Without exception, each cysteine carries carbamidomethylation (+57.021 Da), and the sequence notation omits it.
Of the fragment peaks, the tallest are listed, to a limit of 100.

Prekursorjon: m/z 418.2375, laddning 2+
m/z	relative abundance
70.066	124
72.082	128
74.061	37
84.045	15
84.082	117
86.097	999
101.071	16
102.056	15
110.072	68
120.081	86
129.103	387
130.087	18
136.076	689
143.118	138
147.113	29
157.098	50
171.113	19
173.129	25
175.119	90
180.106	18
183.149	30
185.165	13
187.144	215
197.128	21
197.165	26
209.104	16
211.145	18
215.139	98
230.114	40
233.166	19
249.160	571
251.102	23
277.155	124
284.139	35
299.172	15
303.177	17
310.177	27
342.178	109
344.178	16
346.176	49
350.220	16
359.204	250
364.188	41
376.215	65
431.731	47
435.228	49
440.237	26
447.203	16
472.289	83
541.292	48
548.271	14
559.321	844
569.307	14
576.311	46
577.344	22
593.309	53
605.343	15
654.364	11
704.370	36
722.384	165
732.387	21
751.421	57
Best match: LYSLPSR 99%
Mods: none; Formula: C38H62N10O11; Calculated monoisotopic mass: 834.4600 Da; Error: +0.6 ppm; Intensity explained: 65%; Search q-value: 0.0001; Neutral mass: 834.460 Da
Fragment matches:
70.066  imm(P)
86.097  imm(L/I)
136.076  imm(Y)
175.119  y1+
183.149  internal LP-CO
211.145  internal LP
249.160  a2+
251.102  internal YS
277.155  b2+
342.178  y3-NH3+
346.176  b3-H2O+
359.204  y3+
364.188  b3+
472.289  y4+
559.321  y5+
704.370  y6-H2O+
722.384  y6+

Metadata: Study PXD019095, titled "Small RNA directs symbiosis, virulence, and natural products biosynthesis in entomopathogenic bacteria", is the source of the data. organism=Photorhabdus laumondii. The digestion used trypsin. Spectra were acquired on Q Exactive.